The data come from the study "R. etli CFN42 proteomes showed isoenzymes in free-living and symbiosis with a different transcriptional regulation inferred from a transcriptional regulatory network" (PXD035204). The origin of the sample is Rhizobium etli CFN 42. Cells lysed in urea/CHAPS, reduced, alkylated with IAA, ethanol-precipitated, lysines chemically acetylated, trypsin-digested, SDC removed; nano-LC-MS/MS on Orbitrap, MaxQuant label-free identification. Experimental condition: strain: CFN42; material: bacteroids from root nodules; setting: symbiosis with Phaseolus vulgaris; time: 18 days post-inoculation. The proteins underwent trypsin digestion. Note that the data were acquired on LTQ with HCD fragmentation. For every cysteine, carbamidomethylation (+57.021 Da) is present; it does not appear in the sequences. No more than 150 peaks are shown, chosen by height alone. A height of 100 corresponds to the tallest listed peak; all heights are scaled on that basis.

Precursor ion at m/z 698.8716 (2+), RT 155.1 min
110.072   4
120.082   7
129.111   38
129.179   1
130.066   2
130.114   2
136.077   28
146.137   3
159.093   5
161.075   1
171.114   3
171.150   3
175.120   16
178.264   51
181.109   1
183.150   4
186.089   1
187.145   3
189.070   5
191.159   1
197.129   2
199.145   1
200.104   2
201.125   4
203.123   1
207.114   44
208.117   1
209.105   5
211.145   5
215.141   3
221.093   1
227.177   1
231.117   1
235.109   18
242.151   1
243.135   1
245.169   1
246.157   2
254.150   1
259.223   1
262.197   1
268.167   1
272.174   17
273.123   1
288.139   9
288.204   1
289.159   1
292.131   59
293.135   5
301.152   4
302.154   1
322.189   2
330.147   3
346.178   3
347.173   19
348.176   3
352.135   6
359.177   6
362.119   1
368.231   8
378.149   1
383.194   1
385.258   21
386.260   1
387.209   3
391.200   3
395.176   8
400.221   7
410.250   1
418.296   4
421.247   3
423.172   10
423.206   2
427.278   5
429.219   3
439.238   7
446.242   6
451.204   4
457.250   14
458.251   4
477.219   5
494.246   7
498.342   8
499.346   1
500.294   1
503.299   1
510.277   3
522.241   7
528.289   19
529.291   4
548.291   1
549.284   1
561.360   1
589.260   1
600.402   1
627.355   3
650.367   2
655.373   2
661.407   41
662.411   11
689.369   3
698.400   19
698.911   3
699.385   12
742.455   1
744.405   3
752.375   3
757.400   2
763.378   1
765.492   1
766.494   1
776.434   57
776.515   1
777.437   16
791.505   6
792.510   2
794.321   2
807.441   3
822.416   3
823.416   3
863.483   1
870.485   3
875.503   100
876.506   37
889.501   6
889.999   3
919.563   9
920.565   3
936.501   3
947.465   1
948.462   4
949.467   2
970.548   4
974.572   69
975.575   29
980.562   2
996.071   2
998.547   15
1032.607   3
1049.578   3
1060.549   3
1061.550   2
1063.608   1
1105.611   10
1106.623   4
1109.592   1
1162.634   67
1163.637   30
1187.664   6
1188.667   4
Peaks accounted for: y1 = 175.120 | y2 = 288.204 | y3 = 385.258 | y4 = 498.342 | y5 = 661.407 | y6 = 776.434 | y7 = 875.503 | y8 = 974.572 | y9 = 1105.611 | y10 = 1162.634 | b2 = 235.109 | b3 = 292.131 | b4 = 423.172 | b5 = 522.241 | y3-NH3 = 368.231 | a2 = 207.114 | a4 = 395.176 | a5 = 494.246 | int. GM-CO = 161.075 | int. VV-CO = 171.150 | int. LP-CO = 183.150 | int. GM = 189.070 | int. VV = 199.145 | int. MV-CO = 203.123 | int. LP = 211.145 | int. YG = 221.093 | int. MV = 231.117 | int. GMV = 288.139 | int. YGM = 352.135 | int. GMVV = 387.209 | int. YGMV = 451.204 | imm. Y = 136.077 | a2 M+1 = 208.117 | b3 M+1 = 293.135 | y3 M+1 = 386.260 | y4 M+1 = 499.346 | y5 M+1 = 662.411 | y6 M+1 = 777.437 | y7 M+1 = 876.506 | y8 M+1 = 975.575 | y9 M+1 = 1106.623 | y10 M+1 = 1163.637
First choice: AYGMVVDYLPIR 99%
Calculated monoisotopic mass: 1395.7221 Da | Precursor mass error: +4.7 ppm | Matched intensity: 61% | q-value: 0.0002 | Residues whose order the peaks leave open: A1-Y2